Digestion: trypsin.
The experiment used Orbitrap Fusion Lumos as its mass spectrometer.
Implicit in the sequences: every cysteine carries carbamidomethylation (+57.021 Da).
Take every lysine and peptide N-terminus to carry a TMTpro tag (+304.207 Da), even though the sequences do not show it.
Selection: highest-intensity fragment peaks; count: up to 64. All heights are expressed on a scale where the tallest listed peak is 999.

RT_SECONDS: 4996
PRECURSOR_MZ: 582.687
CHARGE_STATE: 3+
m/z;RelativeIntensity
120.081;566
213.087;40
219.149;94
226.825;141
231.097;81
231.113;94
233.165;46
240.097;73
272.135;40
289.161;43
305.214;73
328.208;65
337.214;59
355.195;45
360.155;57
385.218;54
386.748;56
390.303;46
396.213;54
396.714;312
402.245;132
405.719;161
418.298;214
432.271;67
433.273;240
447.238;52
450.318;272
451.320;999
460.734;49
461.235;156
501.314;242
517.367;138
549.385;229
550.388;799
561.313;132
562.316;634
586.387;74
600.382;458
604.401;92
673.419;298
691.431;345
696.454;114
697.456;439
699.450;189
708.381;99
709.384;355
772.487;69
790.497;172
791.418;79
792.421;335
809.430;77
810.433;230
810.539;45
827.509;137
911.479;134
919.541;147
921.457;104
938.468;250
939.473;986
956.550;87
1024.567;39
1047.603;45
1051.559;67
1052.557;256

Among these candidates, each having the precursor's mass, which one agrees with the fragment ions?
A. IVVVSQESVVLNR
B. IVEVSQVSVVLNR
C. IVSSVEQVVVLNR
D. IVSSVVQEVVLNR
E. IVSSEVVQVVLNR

Option C. The number of matched b and y ions is 6 for A, 6 for B, 14 for C, 10 for D and 10 for E.

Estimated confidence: 99%
Fragment annotation: y2-NH3 272.135, y2 289.161, whole tag 305.214, y3-NH3 385.218, a1 390.303, y3 402.245, b1 418.298, y4 501.314, b2 517.367, b3-H2O 586.387, y5 600.382, b3 604.401, b4-H2O 673.419, b4 691.431, y6 699.450, b5-H2O 772.487, b5 790.497, y7 827.509, b6 919.541, y8 956.550, b7 1047.603
Probable co-eluting peptide: QEFTELFVK [z=3] - y1 451.320, y2 550.388, b2 562.316, y3 697.456, b3 709.384, b4 810.433, y4 810.539, b5 939.473, b6 1052.557